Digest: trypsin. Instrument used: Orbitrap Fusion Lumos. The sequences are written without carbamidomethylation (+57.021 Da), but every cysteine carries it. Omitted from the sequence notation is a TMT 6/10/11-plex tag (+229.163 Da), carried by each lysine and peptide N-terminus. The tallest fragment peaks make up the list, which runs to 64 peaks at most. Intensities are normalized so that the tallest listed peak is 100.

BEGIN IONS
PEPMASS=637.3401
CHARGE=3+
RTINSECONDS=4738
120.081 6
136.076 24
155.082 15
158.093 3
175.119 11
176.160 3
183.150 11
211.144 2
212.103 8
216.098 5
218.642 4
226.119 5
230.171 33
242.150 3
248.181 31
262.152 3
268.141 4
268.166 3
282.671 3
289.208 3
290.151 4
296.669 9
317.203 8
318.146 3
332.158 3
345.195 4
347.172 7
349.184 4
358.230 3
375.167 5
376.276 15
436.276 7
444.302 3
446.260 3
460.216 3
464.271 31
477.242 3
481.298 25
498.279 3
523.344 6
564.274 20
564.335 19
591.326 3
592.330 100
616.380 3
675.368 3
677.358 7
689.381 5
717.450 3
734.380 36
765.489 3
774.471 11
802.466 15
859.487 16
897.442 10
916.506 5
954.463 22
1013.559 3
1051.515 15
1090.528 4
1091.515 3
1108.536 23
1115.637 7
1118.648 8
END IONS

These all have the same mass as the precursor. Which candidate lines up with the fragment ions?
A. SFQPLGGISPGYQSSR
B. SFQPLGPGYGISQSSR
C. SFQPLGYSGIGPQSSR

The peptide is SFQPLGPGYGISQSSR (B). Matched ions (b and y): 13 for A, 18 for B and 12 for C.

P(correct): 0.99
Ion assignments:
592.330  b3
734.380  y7
230.171  cleaved tag
464.271  b2
136.076  imm(Y)
1108.536  y11
954.463  y9
564.274  y5
564.335  a3
859.487  b6
802.466  b5
155.082  internal GP
1051.515  y10
175.119  y1
774.471  a5
183.150  internal PL-CO
897.442  y8
212.103  internal GPG
317.203  b1
677.358  y6
436.276  a2
120.081  imm(F)
689.381  b4
226.119  internal QP
375.167  internal GPGY
216.098  internal SQ
349.184  y3
1090.528  y11-H2O
268.166  internal PLG
477.242  y4
158.093  y1-NH3
332.158  y3-NH3
1091.515  y11-NH3
1013.559  b8
262.152  y2
446.260  b2-H2O
318.146  internal PGY
289.208  a1
460.216  y4-NH3
211.144  internal PL